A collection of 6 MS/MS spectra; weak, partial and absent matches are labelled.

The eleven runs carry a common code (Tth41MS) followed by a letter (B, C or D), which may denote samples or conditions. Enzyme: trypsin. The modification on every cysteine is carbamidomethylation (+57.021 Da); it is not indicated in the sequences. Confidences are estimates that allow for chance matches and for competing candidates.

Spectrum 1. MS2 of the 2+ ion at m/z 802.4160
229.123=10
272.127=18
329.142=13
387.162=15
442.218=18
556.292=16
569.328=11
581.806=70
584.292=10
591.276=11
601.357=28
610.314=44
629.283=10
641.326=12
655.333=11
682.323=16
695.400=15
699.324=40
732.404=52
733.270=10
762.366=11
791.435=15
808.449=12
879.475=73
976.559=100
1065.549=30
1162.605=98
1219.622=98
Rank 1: AAELGPWFMEK(+56.03)LR - fairly confident, 90%
Annotated peaks:
  272.127 b3
  581.806 y8^2
  601.357 y4
  610.314 y9^2
  732.404 y5
  879.475 y6
  1065.549 y7
  1162.605 y8
  1219.622 y9

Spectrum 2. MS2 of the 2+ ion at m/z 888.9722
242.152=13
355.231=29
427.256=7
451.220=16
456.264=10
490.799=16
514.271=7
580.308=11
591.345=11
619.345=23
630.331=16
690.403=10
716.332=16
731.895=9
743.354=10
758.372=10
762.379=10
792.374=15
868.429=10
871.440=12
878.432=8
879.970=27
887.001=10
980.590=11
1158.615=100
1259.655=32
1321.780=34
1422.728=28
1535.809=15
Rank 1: GK(+56.03)LYTPEEISAMILR - tentative, 40% or another sequence or form - tentative, 60%
Annotated peaks:
  242.152 b2
  355.231 b3
  591.345 a5
  619.345 b5
  630.331 y11^2
  690.403 y6
  879.970 precursor-H2O^2
  1158.615 y10
  1259.655 y11
  1422.728 y12
  1535.809 y13

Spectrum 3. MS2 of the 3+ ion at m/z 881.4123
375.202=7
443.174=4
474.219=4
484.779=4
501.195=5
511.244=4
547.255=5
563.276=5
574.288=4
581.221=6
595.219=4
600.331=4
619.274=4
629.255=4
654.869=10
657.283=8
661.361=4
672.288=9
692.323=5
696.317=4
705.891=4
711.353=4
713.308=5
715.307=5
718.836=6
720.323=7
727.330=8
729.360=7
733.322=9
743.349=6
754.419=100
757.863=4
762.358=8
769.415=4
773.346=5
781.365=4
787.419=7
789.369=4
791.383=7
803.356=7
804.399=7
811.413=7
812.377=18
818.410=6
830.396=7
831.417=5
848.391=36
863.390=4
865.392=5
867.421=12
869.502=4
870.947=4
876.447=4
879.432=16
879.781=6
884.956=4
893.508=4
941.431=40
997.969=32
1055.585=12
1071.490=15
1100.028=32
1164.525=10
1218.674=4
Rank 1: GDAAEGFLWATSFYMAHEDTPGIR - leaning, 80% or another sequence or form - doubtful, 20%
Annotated peaks:
  443.174 int. EDTP
  501.195 b6
  718.836 y12^2
  743.349 b8-H2O
  762.358 y13^2
  848.391 y15^2
  941.431 y16^2
  997.969 y17^2
  1071.490 y18^2
  1100.028 y19^2
  1164.525 y20^2

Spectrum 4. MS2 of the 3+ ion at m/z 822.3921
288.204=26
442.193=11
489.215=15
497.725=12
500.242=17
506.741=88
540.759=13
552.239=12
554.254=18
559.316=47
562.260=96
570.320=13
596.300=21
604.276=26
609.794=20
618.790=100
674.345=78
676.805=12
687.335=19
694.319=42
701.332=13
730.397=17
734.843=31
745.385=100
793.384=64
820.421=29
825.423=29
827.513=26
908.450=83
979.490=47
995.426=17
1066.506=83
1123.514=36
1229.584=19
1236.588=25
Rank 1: EDHK(+56.03)QVSDQLYSAYAN(+0.98)GVDIR - tentative, 40% or another sequence or form - tentative, 60%
Annotated peaks:
  288.204 y2
  489.215 b8-H2O^2
  559.316 y5
  562.260 b9^2
  609.794 b10-H2O^2
  618.790 b10^2
  674.345 y6
  694.319 b5
  734.843 b12-H2O^2
  745.385 y7
  793.384 b6
  908.450 y8
  979.490 y9
  995.426 b8
  1066.506 y10
  1123.514 b9
  1229.584 y11
  1236.588 b10

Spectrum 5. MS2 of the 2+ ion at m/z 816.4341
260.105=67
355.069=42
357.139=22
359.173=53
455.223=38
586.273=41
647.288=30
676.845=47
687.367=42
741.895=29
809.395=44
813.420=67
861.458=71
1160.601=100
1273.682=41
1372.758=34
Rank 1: MQVLDK(+56.03)TQVEAVSK - tentative, 40% or another sequence or form - tentative, 60%
Annotated peaks:
  260.105 b2
  359.173 b3
  455.223 b4-NH3
  741.895 y13-H2O^2
  861.458 y8
  1160.601 y10
  1273.682 y11
  1372.758 y12

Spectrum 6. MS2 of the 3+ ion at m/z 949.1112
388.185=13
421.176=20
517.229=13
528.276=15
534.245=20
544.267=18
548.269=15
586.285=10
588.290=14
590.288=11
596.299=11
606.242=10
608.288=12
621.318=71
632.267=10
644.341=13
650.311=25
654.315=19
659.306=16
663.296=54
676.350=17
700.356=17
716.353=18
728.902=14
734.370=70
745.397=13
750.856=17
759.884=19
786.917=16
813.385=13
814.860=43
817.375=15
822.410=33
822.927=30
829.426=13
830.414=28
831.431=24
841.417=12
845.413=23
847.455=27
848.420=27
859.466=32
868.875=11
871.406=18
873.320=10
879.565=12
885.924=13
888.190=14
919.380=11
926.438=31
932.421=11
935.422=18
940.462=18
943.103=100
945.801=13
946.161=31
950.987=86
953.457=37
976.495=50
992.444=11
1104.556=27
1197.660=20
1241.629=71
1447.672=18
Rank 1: MKQAEAYGDYGLAN(+0.98)DLQEIISEETR - leaning, 80% or another sequence or form - doubtful, 20%
Annotated peaks:
  388.185 y3-NH3
  517.229 y4-NH3
  534.245 y4
  544.267 y9-NH3^2
  588.290 b5
  659.306 b6
  716.353 y6-H2O
  734.370 y6
  750.856 y13-H2O^2
  814.860 b15^2
  829.426 y7-H2O
  830.414 y7-NH3
  847.455 y7
  871.406 b16^2
  926.438 y16^2
  935.422 b17^2
  943.103 precursor-H2O^3
  976.495 y8
  1104.556 y9
  1447.672 y12